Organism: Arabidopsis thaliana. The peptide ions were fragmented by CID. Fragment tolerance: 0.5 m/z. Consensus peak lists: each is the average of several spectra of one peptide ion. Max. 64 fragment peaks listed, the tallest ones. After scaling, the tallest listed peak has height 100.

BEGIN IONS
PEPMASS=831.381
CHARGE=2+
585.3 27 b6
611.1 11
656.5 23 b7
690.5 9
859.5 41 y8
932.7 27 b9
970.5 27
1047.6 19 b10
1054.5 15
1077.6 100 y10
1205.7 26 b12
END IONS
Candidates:
* DLGSLVAFEDGTSTSY [0.90]
PTMs: none
Elemental formula: C72H108N16O29
Share of listed intensity explained: 81%
Species: Arabidopsis thaliana
Order not shown by the fragments: D1-V6, G11-T12, S13-Y16